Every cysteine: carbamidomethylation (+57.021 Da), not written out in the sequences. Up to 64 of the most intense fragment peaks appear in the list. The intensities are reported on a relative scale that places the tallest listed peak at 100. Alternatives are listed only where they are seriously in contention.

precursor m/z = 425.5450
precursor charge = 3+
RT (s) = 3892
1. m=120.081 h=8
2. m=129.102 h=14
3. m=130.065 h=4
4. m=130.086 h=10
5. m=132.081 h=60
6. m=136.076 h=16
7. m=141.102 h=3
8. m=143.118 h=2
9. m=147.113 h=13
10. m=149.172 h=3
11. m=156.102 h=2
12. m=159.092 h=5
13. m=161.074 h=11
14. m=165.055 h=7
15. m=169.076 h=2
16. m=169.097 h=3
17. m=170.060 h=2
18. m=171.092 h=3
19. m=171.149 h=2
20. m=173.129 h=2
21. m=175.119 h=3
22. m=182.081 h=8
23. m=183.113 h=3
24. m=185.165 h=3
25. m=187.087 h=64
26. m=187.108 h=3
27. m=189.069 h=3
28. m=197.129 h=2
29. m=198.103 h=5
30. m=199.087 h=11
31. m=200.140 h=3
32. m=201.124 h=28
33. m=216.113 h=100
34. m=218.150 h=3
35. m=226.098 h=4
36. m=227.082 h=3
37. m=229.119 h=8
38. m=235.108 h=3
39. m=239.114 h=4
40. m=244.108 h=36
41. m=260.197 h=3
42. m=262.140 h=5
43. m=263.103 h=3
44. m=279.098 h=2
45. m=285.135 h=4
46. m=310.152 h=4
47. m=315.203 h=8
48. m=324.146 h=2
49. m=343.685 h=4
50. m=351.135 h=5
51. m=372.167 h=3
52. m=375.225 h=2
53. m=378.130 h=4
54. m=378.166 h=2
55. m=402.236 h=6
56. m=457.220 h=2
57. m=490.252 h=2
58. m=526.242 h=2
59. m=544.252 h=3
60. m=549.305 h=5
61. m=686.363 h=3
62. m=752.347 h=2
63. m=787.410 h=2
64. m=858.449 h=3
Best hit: GMDIATHFSPAK
Probability: 99%
Other candidates: none in contention
Molecular formula: C56H87N15O17S
Monoisotopic mass: 1273.6125 Da
Precursor error: +0.5 ppm
Explained intensity: 22%
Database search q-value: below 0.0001
Taxon: Fusobacterium nucleatum
Neutral mass: 1273.613 Da
Order taken from the database: G1-M2, D3-I4
Peaks accounted for:
* 120.081 = Imm-F
* 129.102 = y1-H2O
* 130.086 = y1-NH3
* 147.113 = y1
* 161.074 = a2
* 189.069 = b2
* 200.140 = y2-H2O
* 201.124 = y2-NH3
* 218.150 = y2
* 315.203 = y3
* 343.685 = y6++
* 402.236 = y4
* 549.305 = y5
* 686.363 = y6
* 787.410 = y7
* 858.449 = y8

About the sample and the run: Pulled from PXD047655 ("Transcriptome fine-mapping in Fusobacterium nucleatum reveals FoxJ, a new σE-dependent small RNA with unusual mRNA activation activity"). Sample source (organism): Fusobacterium nucleatum subsp. nucleatum ATCC 23726. Protease used: trypsin. Instrument used: Orbitrap Fusion. Fragmentation used: HCD.